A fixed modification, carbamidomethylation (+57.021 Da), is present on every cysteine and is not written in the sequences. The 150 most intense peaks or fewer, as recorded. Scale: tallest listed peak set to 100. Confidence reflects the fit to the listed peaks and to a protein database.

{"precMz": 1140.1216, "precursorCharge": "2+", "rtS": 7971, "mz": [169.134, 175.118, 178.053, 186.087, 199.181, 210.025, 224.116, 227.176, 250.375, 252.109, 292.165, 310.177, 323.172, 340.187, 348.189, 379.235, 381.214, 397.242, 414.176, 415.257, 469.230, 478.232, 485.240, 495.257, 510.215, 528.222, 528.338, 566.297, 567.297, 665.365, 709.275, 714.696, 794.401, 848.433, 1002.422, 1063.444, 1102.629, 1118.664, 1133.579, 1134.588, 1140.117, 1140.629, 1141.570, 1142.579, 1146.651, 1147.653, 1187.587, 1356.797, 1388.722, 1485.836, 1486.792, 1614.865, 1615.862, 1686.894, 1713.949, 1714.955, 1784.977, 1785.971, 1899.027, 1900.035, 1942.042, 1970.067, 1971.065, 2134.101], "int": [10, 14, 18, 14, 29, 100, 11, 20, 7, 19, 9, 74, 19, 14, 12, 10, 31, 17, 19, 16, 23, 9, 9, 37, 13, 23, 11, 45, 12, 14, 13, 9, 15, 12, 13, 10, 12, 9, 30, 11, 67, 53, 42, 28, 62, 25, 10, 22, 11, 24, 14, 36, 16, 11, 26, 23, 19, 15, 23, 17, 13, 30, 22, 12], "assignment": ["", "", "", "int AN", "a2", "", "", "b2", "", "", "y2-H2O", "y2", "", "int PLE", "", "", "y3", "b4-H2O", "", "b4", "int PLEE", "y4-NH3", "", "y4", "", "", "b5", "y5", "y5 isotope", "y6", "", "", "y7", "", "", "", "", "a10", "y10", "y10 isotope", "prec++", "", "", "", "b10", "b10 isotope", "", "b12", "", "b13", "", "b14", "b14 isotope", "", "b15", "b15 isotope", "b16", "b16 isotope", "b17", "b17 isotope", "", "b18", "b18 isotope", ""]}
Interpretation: IISTIVDRTFPLEEVANAYK (99%)
Mods: none
Formula: C104H167N25O32
Calculated mass: 2278.2209 Da
Precursor mass error: +3.4 ppm
Bond coverage: 11 of 19
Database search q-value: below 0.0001
Protein: Quinone oxidoreductase-like protein (LtaPh_2311500, A0A640KGB7)
Residues: 298-317
Taxon: Leishmania tarentolae
Order not shown by the fragments: S3-T4, V6-F10, P11-L12, Y19-K20

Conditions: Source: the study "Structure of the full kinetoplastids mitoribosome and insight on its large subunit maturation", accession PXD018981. Species listed for the study: Leishmania tarentolae and Trypanosoma cruzi cruzi. Cryo-EM study of mitoribosomes purified from the kinetoplastid parasites Leishmania tarentolae and Trypanosoma cruzi. Proteomics of the purified mitoribosome samples identifies their protein composition. The two species are analysed separately, without a treatment comparison. Proteins were digested with trypsin. Instrument: Q Exactive, HCD.